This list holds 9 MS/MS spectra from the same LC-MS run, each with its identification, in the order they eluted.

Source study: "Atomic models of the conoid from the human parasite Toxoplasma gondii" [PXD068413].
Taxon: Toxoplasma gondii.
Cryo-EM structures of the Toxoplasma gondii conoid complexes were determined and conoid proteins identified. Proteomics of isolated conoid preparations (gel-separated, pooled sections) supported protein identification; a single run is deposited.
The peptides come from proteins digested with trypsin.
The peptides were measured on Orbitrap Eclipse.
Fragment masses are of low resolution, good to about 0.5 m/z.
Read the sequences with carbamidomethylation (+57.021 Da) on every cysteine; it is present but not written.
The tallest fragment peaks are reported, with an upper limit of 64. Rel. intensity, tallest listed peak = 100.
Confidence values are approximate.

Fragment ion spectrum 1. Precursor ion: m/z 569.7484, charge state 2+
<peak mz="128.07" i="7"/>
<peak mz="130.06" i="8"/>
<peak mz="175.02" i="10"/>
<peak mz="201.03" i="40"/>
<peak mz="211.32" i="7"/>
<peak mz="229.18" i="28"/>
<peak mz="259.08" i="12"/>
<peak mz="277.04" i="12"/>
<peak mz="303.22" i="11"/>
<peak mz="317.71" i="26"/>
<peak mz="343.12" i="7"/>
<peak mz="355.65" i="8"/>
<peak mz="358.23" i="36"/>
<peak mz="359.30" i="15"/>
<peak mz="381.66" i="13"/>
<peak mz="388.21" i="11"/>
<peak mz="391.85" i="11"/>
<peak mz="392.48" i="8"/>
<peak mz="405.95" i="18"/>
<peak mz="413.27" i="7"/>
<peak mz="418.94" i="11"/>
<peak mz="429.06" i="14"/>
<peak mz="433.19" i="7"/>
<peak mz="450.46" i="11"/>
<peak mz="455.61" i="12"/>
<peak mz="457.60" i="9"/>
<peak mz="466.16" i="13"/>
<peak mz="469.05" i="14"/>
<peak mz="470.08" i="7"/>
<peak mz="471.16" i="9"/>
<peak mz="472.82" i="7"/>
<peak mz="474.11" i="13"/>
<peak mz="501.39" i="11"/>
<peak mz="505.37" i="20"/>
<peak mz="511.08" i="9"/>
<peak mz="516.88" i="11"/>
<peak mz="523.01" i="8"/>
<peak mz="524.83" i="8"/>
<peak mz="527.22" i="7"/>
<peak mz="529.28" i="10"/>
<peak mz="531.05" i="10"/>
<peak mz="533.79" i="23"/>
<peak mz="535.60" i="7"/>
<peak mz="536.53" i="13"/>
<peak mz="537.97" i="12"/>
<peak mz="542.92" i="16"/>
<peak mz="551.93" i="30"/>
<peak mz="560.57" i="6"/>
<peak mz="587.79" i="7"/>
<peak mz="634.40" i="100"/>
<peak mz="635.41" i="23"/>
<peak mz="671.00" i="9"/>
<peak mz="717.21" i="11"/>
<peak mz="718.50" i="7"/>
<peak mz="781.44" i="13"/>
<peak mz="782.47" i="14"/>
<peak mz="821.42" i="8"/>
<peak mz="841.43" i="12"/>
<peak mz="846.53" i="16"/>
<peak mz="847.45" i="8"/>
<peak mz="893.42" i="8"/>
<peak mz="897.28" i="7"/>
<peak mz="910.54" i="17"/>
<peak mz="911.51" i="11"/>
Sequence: VEEM(+15.99)PSM(+15.99)QR
ID confidence: 95%
Competing matches: -
Mass error: +2.5 ppm
Intensity explained: 39%
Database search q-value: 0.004
Neutral mass: 1137.482 Da
Stretches of unproven order: V1-E2, P5-M7, Q8-R9
Fragment matches:
634.40	y5
201.03	a2
358.23	b3
229.18	b2
317.71	y5²⁺
635.41	y5 M+1
505.37	b4
910.54	y7
781.44	y6
303.22	y2
911.51	y7 M+1
893.42	y7-NH3
211.32	b2-H2O
433.19	y3-NH3

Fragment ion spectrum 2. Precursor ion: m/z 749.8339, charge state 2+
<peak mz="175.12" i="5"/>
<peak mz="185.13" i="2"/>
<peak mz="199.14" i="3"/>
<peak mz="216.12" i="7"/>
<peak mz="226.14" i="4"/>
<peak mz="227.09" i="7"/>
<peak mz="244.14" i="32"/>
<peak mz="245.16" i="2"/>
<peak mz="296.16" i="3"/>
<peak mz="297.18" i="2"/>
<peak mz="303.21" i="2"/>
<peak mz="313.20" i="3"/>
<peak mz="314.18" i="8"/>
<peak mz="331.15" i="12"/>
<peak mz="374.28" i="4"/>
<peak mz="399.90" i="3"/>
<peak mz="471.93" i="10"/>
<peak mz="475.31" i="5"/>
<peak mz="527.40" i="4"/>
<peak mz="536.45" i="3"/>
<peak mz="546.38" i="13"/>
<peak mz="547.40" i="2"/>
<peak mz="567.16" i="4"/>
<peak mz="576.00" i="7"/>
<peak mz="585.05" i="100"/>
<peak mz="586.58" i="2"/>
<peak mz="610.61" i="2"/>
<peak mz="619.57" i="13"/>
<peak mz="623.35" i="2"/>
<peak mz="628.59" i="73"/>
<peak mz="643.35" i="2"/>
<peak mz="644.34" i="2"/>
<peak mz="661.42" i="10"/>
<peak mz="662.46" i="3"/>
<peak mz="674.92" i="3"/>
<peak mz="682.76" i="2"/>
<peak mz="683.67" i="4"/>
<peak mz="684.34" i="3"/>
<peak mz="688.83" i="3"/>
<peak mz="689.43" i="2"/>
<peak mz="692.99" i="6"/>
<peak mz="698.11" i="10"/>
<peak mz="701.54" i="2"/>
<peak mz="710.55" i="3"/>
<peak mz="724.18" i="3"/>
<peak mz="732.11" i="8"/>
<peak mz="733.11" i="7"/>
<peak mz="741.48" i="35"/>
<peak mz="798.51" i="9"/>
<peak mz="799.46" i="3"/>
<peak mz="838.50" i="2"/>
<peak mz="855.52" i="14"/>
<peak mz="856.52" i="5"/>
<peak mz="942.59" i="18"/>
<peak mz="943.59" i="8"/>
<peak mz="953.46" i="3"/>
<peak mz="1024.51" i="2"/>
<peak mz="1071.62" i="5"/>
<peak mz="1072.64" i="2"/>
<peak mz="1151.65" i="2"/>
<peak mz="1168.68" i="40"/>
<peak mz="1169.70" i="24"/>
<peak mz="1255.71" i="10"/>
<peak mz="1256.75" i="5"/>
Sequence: NESPESGHDATAQR
ID confidence: 90%
Competing matches: -
Mass error: +5.9 ppm
Intensity explained: 80%
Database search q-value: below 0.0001
Neutral mass: 1497.653 Da
Stretches of unproven order: A12-Q13
Fragment matches:
585.05	y11²⁺
628.59	y12²⁺
1168.68	y11
244.14	b2
1169.70	y11 M+1
942.59	y9
855.52	y8
619.57	y12-H2O²⁺
546.38	y5
331.15	b3
661.42	y6
1255.71	y12
471.93	y9²⁺
798.51	y7
314.18	b3-NH3
943.59	y9 M+1
227.09	b2-NH3
216.12	a2
692.99	y13²⁺
1256.75	y12 M+1
1071.62	y10
856.52	y8 M+1
175.12	y1
475.31	y4
226.14	b2-H2O
374.28	y3
799.46	y7 M+1
313.20	b3-H2O
399.90	y7²⁺
953.46	b9
662.46	y6 M+1
536.45	y10²⁺
684.34	b7-NH3
1072.64	y10 M+1
547.40	y5 M+1
1151.65	y11-NH3
1024.51	b10

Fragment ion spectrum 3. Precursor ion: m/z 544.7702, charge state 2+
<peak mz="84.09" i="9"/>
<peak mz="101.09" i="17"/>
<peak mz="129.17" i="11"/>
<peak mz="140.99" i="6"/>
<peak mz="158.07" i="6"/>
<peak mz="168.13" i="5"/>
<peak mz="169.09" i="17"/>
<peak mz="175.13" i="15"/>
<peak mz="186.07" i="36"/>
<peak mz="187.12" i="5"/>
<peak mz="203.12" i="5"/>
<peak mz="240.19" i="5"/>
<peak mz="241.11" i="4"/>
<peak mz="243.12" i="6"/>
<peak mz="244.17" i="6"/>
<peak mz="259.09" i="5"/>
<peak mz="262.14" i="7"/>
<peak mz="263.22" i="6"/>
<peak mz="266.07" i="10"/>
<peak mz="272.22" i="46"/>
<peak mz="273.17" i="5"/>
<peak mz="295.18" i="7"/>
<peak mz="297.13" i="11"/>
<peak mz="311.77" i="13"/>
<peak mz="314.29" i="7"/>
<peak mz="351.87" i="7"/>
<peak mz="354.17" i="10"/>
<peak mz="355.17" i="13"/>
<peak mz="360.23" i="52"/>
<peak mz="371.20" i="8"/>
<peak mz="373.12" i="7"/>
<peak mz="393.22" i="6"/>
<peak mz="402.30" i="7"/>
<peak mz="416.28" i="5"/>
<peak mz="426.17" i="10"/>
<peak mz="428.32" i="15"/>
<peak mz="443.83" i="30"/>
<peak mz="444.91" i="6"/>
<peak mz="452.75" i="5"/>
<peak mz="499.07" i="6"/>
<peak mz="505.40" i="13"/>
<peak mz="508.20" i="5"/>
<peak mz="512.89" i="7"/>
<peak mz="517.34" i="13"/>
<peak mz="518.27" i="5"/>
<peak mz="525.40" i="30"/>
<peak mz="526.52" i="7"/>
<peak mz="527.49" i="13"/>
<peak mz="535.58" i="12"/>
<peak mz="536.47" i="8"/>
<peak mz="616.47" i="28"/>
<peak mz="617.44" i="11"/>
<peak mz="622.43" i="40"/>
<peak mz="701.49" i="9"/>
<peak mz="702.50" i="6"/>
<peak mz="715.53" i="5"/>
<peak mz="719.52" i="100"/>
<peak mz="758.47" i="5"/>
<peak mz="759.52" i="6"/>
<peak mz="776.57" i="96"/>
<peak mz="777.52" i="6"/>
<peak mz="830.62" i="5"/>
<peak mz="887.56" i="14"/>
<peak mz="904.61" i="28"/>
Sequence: EGGSGPVGSVSR
ID confidence: 90%
Competing matches: -
Mass error: +0.0 ppm
Intensity explained: 15%
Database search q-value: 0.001
Neutral mass: 1087.526 Da
Stretches of unproven order: E1-S4, P6-V7, G8-V10
Fragment matches:
360.23	a5
169.09	b2-H2O
175.13	y1
505.40	y5
535.58	prec-H2O²⁺
701.49	y7
262.14	y2
158.07	y1-NH3
758.47	y8

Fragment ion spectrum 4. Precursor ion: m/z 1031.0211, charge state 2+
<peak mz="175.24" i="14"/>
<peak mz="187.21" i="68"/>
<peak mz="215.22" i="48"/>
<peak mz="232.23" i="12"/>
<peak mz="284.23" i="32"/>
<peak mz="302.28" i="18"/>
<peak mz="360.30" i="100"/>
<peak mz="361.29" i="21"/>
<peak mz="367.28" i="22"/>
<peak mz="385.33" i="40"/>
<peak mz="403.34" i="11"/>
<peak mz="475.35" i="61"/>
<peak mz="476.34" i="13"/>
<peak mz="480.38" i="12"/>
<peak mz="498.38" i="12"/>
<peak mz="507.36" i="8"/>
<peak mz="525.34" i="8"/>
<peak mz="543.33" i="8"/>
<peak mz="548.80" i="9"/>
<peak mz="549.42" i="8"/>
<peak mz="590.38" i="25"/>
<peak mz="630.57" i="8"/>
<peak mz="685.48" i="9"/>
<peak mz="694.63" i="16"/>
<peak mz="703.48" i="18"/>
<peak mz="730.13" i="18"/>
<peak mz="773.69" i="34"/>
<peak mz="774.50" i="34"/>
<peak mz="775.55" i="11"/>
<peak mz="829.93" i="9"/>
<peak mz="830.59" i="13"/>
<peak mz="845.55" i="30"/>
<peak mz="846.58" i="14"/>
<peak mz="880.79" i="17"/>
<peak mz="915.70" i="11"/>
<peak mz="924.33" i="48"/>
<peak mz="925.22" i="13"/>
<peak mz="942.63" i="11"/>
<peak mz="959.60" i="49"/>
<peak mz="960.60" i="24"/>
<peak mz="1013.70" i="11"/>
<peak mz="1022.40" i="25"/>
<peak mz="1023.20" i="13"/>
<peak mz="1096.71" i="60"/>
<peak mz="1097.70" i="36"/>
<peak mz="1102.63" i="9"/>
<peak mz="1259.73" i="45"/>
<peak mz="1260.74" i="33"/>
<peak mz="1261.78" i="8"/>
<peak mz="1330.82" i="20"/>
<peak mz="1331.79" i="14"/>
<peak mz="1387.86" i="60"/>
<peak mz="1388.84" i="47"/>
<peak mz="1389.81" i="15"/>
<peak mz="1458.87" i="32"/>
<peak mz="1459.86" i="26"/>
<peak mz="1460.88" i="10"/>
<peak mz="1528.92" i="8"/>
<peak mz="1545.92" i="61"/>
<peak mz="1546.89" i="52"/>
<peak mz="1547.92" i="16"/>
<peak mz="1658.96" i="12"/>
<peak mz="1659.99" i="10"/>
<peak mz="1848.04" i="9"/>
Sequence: TISTLSAGAYHNAAIDDKGR
ID confidence: 99%
Competing matches: -
Mass error: -0.5 ppm
Intensity explained: 88%
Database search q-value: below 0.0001
Neutral mass: 2060.028 Da
Stretches of unproven order: T1-I2
Fragment matches:
360.30	y3
187.21	a2
1545.92	y15
475.35	y4
1387.86	y13
1096.71	y10
1546.89	y15 M+1
959.60	y9
215.22	b2
924.33	y18²⁺
1388.84	y13 M+1
1259.73	y11
385.33	b4-H2O
1097.70	y10 M+1
774.50	y7
773.69	y15²⁺
1260.74	y11 M+1
1458.87	y14
284.23	b3-H2O
845.55	y8
1459.86	y14 M+1
590.38	y5
1022.40	prec-H2O²⁺
960.60	y9 M+1
361.29	y3 M+1
1330.82	y12
730.13	y14²⁺
703.48	y6
302.28	b3
880.79	y17²⁺
694.63	y13²⁺
175.24	y1
1331.79	y12 M+1
846.58	y8 M+1
476.34	y4 M+1
232.23	y2
498.38	b5-H2O
1658.96	y16
942.63	y9-NH3
775.55	y7 M+1
403.34	b4
1659.99	y16 M+1
685.48	y6-H2O or y13-H2O²⁺
829.93	y16²⁺
548.80	y10²⁺
1102.63	b11
630.57	y11²⁺

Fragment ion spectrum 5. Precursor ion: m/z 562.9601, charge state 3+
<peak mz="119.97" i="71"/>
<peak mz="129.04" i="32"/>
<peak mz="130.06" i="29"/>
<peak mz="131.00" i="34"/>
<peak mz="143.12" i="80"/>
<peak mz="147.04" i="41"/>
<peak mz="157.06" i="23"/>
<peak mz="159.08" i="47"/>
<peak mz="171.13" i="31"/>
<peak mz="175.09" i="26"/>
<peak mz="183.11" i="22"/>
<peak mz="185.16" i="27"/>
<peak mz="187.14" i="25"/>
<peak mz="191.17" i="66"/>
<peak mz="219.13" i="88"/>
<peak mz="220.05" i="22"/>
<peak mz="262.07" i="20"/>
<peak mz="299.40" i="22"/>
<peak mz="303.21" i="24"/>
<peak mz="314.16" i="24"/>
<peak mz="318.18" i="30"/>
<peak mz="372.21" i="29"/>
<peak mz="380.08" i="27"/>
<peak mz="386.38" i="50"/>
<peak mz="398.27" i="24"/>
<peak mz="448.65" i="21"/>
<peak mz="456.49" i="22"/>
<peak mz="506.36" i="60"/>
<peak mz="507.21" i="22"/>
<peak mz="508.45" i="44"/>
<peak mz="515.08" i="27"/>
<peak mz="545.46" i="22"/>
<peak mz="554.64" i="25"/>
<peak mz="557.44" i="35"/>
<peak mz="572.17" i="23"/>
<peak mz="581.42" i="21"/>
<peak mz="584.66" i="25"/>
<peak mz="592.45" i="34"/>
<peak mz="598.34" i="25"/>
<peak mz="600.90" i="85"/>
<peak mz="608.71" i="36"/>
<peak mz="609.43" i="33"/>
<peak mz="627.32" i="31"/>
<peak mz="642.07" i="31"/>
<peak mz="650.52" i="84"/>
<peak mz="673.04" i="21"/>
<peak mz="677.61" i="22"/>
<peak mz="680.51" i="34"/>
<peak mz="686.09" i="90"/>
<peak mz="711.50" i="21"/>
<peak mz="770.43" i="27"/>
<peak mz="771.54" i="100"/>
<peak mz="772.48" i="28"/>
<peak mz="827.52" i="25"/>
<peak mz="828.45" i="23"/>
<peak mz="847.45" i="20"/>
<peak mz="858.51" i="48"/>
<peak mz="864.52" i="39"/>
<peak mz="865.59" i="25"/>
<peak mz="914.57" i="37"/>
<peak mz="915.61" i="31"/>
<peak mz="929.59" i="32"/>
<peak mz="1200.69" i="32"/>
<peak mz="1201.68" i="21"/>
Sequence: SAASVAASLASPSQSPQK
ID confidence: 90%
Competing matches: -
Mass error: +0.0 ppm
Intensity explained: 31%
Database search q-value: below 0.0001
Neutral mass: 1685.858 Da
Stretches of unproven order: S1-A2, A3-S4, V5-A6, A7-L9, P12-S15, P16-Q17
Fragment matches:
771.54	y7
686.09	y14²⁺
600.90	y12²⁺
386.38	y7²⁺
858.51	y8
159.08	b2
147.04	y1
131.00	a2
1200.69	y12
929.59	y9
372.21	y3
772.48	y7 M+1
380.08	b9²⁺
398.27	b5-H2O
456.49	y9-H2O²⁺
1201.68	y12 M+1

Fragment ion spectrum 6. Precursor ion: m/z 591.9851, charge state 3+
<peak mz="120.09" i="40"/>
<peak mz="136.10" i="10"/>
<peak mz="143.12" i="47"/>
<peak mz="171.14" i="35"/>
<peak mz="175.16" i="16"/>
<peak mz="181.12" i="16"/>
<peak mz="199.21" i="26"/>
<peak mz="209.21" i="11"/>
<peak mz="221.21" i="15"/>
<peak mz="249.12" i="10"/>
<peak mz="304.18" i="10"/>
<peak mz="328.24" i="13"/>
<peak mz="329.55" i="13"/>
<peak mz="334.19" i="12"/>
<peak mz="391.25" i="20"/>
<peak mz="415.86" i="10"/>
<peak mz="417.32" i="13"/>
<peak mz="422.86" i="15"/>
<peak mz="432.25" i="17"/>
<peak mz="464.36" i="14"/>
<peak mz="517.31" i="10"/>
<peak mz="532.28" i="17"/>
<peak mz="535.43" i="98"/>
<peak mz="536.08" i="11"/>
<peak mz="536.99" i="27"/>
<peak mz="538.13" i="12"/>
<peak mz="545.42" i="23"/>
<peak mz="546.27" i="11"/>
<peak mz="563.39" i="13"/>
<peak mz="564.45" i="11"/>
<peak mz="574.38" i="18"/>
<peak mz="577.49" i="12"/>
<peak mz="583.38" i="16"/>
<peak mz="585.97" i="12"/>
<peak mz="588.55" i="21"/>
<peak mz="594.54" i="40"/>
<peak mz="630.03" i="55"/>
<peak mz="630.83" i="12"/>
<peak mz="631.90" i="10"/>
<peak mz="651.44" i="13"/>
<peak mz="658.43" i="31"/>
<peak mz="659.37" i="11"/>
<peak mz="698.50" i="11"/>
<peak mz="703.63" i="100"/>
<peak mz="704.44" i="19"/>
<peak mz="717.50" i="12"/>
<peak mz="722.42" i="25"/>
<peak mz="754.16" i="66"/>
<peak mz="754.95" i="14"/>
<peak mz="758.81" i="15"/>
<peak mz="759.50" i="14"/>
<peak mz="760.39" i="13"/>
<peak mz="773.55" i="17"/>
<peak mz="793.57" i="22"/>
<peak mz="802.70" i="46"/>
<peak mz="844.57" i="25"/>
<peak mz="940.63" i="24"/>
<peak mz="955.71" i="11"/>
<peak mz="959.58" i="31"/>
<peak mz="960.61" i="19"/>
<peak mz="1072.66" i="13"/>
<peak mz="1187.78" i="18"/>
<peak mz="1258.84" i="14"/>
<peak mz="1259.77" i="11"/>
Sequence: GLPTFADLDADLLKER
ID confidence: 99%
Competing matches: -
Mass error: +1.5 ppm
Intensity explained: 60%
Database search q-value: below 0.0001
Neutral mass: 1772.933 Da
Stretches of unproven order: G1-L2
Fragment matches:
703.63	y12²⁺
535.43	y14³⁺
754.16	y13²⁺
630.03	y11²⁺
143.12	a2
802.70	y14²⁺
120.09	immonium F
594.54	y10²⁺
171.14	b2
959.58	y8
658.43	y5
536.99	y9²⁺
844.57	y7
545.42	y4
960.61	y8 M+1
1187.78	y10
432.25	y3
773.55	y6
175.16	y1
422.86	y7²⁺
1258.84	y11
1072.66	y9
546.27	y4 M+1
1259.77	y11 M+1
659.37	y5 M+1
304.18	y2

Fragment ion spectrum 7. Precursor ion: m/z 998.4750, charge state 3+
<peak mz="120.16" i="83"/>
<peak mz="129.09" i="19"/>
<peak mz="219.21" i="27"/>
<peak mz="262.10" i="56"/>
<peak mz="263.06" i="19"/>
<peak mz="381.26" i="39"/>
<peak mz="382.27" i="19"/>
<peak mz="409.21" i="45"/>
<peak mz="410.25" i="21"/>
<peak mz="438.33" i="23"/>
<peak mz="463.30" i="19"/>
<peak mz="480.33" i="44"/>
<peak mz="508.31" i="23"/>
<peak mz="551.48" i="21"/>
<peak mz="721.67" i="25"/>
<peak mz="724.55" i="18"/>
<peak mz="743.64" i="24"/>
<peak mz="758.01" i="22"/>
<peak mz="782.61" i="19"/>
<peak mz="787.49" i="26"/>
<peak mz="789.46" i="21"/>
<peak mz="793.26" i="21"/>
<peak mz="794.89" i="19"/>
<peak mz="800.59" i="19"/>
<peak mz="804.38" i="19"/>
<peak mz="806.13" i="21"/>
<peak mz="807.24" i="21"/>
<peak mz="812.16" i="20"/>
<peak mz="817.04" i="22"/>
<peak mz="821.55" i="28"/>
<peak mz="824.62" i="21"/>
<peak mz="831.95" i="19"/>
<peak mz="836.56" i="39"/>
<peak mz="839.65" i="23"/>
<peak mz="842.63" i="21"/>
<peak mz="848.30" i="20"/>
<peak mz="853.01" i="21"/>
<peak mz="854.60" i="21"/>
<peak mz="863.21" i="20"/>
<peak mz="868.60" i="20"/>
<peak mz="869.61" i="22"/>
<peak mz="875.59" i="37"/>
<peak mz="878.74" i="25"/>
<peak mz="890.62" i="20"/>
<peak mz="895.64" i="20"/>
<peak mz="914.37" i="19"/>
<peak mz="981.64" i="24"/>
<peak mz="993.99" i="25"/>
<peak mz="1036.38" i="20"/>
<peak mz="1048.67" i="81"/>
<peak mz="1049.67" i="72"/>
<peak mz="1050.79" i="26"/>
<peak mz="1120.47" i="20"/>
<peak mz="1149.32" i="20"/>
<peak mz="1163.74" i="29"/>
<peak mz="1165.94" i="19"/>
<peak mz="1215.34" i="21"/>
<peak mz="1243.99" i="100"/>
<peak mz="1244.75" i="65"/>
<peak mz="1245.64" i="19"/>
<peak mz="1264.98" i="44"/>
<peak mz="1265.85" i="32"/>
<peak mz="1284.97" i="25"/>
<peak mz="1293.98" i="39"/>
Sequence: GGFFVGGDEGSASVDFSITDPDGDIIYKK
ID confidence: 90%
Competing matches: -
Mass error: +1.8 ppm
Intensity explained: 34%
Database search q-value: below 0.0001
Neutral mass: 2992.403 Da
Stretches of unproven order: G1-F3, G7-G10, S11-I18, P21-D22, G23-D24, Y27-K29
Fragment matches:
1243.99	y24²⁺
120.16	immonium F
1048.67	y9
262.10	b3
409.21	b4
1264.98	y11
836.56	y7
1265.85	y11 M+1
1163.74	y10
508.31	b5
438.33	y3
1215.34	y23²⁺
551.48	y4
1036.38	y19²⁺
1165.94	b24²⁺

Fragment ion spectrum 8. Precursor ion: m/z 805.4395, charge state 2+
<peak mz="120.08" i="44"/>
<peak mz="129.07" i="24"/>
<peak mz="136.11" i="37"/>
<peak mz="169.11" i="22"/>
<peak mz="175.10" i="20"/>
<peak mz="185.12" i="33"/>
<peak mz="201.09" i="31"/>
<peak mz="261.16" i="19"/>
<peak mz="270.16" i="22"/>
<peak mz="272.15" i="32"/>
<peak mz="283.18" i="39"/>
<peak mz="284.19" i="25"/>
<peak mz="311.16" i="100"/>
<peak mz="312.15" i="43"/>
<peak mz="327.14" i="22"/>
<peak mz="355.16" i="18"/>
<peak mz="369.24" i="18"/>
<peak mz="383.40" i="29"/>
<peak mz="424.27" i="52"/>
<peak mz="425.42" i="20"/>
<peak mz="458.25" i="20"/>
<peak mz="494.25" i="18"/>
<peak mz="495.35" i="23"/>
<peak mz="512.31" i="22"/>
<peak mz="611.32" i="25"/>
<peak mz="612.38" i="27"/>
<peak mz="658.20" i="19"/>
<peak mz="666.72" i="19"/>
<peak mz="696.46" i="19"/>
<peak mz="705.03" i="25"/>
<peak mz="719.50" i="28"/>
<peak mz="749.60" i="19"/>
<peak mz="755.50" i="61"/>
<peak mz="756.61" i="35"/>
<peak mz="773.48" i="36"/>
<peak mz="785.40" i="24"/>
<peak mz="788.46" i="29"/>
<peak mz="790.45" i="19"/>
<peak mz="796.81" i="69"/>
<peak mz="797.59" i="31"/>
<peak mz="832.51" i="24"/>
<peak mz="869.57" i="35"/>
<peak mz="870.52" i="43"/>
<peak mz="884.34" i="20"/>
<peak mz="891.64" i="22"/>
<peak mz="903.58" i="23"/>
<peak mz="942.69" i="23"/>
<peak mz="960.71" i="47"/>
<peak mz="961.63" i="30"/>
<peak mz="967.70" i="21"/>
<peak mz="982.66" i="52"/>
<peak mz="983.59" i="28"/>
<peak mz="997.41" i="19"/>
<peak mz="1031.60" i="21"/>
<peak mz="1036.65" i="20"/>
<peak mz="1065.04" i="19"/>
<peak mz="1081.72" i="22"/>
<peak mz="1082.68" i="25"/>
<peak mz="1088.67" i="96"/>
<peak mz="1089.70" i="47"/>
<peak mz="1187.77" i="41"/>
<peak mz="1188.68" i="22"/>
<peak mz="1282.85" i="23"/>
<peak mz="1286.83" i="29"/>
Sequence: QSLAEVLNPSLWPR
ID confidence: 99%
Competing matches: -
Mass error: +1.3 ppm
Intensity explained: 29%
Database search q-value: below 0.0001
Neutral mass: 1608.864 Da
Stretches of unproven order: Q1-E5, S10-L11
Fragment matches:
311.16	b3-H2O
796.81	prec-H2O²⁺
755.50	y6
982.66	y8
869.57	y7
756.61	y6 M+1
272.15	y2
383.40	b4-NH3
983.59	y8 M+1
611.32	b6-NH3
1081.72	y9
512.31	b5-NH3
175.10	y1
458.25	y3
658.20	y5

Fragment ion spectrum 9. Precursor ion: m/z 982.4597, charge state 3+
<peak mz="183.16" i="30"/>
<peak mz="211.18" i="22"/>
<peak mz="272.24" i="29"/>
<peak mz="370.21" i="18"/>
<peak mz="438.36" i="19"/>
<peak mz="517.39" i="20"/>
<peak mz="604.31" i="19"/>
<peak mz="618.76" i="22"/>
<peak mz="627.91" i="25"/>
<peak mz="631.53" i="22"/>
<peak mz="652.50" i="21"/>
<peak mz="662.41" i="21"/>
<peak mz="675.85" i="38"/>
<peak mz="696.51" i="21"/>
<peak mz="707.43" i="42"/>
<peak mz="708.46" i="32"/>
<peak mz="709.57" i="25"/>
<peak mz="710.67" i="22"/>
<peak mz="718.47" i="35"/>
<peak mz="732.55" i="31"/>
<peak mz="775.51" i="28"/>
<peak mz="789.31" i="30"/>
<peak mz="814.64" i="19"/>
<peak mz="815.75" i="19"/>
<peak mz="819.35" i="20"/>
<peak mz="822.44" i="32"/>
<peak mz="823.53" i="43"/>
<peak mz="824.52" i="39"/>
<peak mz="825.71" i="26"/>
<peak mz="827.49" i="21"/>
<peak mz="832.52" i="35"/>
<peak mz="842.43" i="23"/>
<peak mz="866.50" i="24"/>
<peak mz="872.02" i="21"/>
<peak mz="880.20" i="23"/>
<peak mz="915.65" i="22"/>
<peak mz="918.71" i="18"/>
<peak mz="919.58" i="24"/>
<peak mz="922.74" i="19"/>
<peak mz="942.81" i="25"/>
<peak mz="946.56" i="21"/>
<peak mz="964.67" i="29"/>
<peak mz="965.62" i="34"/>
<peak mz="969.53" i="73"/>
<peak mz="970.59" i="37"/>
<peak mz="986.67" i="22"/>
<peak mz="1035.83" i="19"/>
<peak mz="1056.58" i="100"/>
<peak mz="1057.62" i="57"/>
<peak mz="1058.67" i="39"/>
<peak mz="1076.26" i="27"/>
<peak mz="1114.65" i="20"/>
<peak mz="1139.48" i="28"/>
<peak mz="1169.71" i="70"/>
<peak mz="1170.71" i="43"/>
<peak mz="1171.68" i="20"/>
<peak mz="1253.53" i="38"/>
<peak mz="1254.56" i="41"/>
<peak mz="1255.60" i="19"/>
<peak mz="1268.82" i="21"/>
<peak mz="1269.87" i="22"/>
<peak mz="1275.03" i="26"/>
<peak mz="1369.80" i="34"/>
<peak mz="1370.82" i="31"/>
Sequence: GEAGEHGGEGEENPLLSLLSFDGSGSFPR
ID confidence: 90%
Competing matches: -
Mass error: +3.3 ppm
Intensity explained: 41%
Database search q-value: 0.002
Neutral mass: 2944.357 Da
Stretches of unproven order: G1-E12, G23-F27, P28-R29
Fragment matches:
1056.58	y10
969.53	y9
1169.71	y11
1057.62	y10 M+1
1170.71	y11 M+1
823.53	b17-H2O²⁺
707.43	y7
675.85	b14²⁺
1253.53	b13
970.59	y9 M+1
832.52	b17²⁺
1369.80	y13
822.44	y8
732.55	b15²⁺
1370.82	y13 M+1
272.24	y2
1139.48	b12
880.20	b18-H2O²⁺